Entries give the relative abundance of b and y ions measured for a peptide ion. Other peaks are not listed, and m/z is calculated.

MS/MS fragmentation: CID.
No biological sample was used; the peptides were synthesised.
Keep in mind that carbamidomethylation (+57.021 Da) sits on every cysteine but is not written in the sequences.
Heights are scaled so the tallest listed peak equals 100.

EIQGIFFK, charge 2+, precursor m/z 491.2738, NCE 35
Mz 243.134 Int 3 <b2>
Mz 294.181 Int 6 <y2>
Mz 370.211 Int 9 <y6++>
Mz 371.193 Int 5 <b3>
Mz 441.250 Int 100 <y3>
Mz 541.298 Int 2 <b5>
Mz 554.334 Int 2 <y4>
Mz 611.355 Int 30 <y5>
Mz 739.414 Int 11 <y6>

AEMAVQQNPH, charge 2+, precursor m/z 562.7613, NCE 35
Mz 201.087 Int 10 <b2>
Mz 253.130 Int 13 <y2>
Mz 332.127 Int 20 <b3>
Mz 361.683 Int 2 <y6++>
Mz 367.172 Int 30 <y3>
Mz 397.201 Int 1 <y7++>
Mz 403.165 Int 33 <b4>
Mz 462.721 Int 100 <y8++>
Mz 495.231 Int 36 <y4>
Mz 502.233 Int 66 <b5>
Mz 527.243 Int 4 <y9++>
Mz 623.290 Int 81 <y5>
Mz 630.292 Int 26 <b6>
Mz 722.358 Int 48 <y6>
Mz 758.350 Int 35 <b7>
Mz 793.395 Int 38 <y7>
Mz 872.393 Int 18 <b8>
Mz 924.436 Int 13 <y8>

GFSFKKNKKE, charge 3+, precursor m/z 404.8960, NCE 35
Mz 148.060 Int 3 <y1>
Mz 205.097 Int 7 <b2>
Mz 276.155 Int 5 <y2>
Mz 292.129 Int 2 <b3>
Mz 323.698 Int 2 <y5++>
Mz 348.197 Int 1 <b6++>
Mz 387.745 Int 7 <y6++>
Mz 461.279 Int 15 <y7++>
Mz 469.266 Int 3 <b8++>
Mz 504.795 Int 100 <y8++>
Mz 518.293 Int 2 <y4>
Mz 533.314 Int 14 <b9++>

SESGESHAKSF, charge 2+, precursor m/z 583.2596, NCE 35
Mz 217.082 Int 22 <b2>
Mz 253.118 Int 29 <y2>
Mz 304.114 Int 6 <b3>
Mz 338.674 Int 3 <y6++>
Mz 381.213 Int 18 <y3>
Mz 393.157 Int 13 <b8++>
Mz 403.196 Int 1 <y7++>
Mz 431.706 Int 3 <y8++>
Mz 452.250 Int 26 <y4>
Mz 457.204 Int 14 <b9++>
Mz 475.222 Int 100 <y9++>
Mz 490.178 Int 15 <b5>
Mz 500.720 Int 58 <b10++>
Mz 539.744 Int 9 <y10++>
Mz 577.210 Int 5 <b6>
Mz 589.309 Int 4 <y5>
Mz 676.341 Int 19 <y6>
Mz 714.269 Int 14 <b7>
Mz 785.306 Int 28 <b8>
Mz 805.384 Int 3 <y7>
Mz 862.405 Int 12 <y8>
Mz 913.401 Int 45 <b9>
Mz 949.437 Int 34 <y9>
Mz 1000.433 Int 2 <b10>

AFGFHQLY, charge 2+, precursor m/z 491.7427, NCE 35
Mz 182.081 Int 35 <y1>
Mz 219.113 Int 23 <b2>
Mz 276.134 Int 3 <b3>
Mz 295.165 Int 4 <y2>
Mz 382.690 Int 6 <y6++>
Mz 401.206 Int 15 <b7++>
Mz 423.203 Int 4 <b4>
Mz 456.224 Int 13 <y7++>
Mz 560.262 Int 9 <b5>
Mz 688.320 Int 5 <b6>
Mz 707.351 Int 5 <y5>
Mz 764.373 Int 100 <y6>
Mz 801.404 Int 87 <b7>
Mz 911.441 Int 1 <y7>

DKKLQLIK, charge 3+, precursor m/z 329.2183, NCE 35
Mz 130.602 Int 30 <y2++>
Mz 147.113 Int 33 <y1>
Mz 243.158 Int 7 <b4++>
Mz 244.129 Int 7 <b2>
Mz 260.197 Int 17 <y2>
Mz 307.715 Int 7 <y5++>
Mz 363.729 Int 23 <b6++>
Mz 372.224 Int 100 <b3>
Mz 373.281 Int 43 <y3>
Mz 420.271 Int 23 <b7++>
Mz 435.810 Int 40 <y7++>
Mz 485.308 Int 10 <b4>
Mz 501.340 Int 7 <y4>
Mz 614.424 Int 10 <y5>

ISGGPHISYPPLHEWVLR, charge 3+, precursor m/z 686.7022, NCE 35
Mz 288.203 Int 2 <y2>
Mz 375.201 Int 2 <b8++>
Mz 387.271 Int 4 <y3>
Mz 420.230 Int 20 <y6++>
Mz 476.772 Int 2 <y7++>
Mz 505.259 Int 7 <b10++>
Mz 525.298 Int 7 <y8++>
Mz 549.278 Int 11 <b6>
Mz 553.785 Int 5 <b11++>
Mz 573.351 Int 100 <y4>
Mz 610.327 Int 4 <b12++>
Mz 655.356 Int 10 <y10++>
Mz 662.362 Int 13 <b7>
Mz 678.857 Int 8 <b13++>
Mz 698.872 Int 11 <y11++>
Mz 702.393 Int 40 <y5>
Mz 743.378 Int 10 <b14++>
Mz 749.394 Int 4 <b8>
Mz 755.414 Int 17 <y12++>
Mz 823.944 Int 3 <y13++>
Mz 836.418 Int 6 <b15++>
Mz 839.452 Int 36 <y6>
Mz 872.470 Int 9 <y14++>
Mz 885.952 Int 7 <b16++>
Mz 900.981 Int 4 <y15++>
Mz 912.457 Int 34 <b9>
Mz 929.492 Int 23 <y16++>
Mz 942.494 Int 8 <b17++>
Mz 952.536 Int 9 <y7>
Mz 973.008 Int 23 <y17++>
Mz 1009.510 Int 2 <b10>
Mz 1049.589 Int 23 <y8>
Mz 1106.563 Int 1 <b11>
Mz 1146.642 Int 10 <y9>
Mz 1219.647 Int 16 <b12>
Mz 1396.737 Int 2 <y11>

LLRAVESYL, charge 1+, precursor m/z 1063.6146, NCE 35
Mz 383.277 Int 10 <b3>
Mz 454.314 Int 5 <b4>
Mz 553.382 Int 6 <b5>
Mz 682.425 Int 61 <b6>
Mz 769.457 Int 10 <b7>
Mz 837.446 Int 11 <y7>
Mz 932.520 Int 19 <b8>
Mz 950.531 Int 100 <y8>

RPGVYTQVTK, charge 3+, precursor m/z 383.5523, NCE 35
Mz 248.160 Int 29 <y2>
Mz 254.161 Int 71 <b2>
Mz 287.161 Int 57 <b5++>
Mz 288.671 Int 29 <y5++>
Mz 311.183 Int 29 <b3>
Mz 337.685 Int 43 <b6++>
Mz 347.229 Int 29 <y3>
Mz 370.203 Int 100 <y6++>
Mz 401.714 Int 29 <b7++>
Mz 410.251 Int 71 <b4>
Mz 448.248 Int 57 <y8++>
Mz 451.248 Int 29 <b8++>
Mz 475.287 Int 29 <y4>
Mz 501.772 Int 71 <b9++>
Mz 573.314 Int 14 <b5>
Mz 576.335 Int 71 <y5>
Mz 739.398 Int 29 <y6>